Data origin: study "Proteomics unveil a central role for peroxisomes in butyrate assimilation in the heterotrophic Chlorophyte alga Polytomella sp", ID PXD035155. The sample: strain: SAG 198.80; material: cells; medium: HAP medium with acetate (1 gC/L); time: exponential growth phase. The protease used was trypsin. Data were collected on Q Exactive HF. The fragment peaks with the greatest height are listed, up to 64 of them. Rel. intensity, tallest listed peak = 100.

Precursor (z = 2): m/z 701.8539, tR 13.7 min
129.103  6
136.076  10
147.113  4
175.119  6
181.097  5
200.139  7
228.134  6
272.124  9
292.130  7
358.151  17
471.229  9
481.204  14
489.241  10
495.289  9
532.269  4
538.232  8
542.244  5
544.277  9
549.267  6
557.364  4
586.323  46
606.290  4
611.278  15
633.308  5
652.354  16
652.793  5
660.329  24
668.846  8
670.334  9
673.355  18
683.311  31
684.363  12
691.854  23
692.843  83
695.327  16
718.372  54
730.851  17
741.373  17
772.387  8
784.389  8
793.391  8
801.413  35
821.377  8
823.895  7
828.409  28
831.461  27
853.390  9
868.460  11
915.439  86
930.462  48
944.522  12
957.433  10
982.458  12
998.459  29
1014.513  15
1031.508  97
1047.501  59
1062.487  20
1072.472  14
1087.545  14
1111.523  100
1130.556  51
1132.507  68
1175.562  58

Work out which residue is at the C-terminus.
K, lysine.

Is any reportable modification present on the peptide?
Yes. Reportable: oxidation on M4.

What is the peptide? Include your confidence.
1. QVLM[Oxidation]SSGSTTFTK: 0.99

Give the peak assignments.
y1 at 147.113, y6 at 684.363, y7 at 741.373, y8 at 828.409, y9 at 915.439, y10 at 1062.487, y11 at 1175.562, b2 at 228.134, y1-H2O at 129.103, b4-NH3 at 471.229, a2 at 200.139, prec-H2O++ at 692.843

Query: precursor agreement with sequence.
m/z calculated: 701.8478. Resulting error: +8.7 ppm.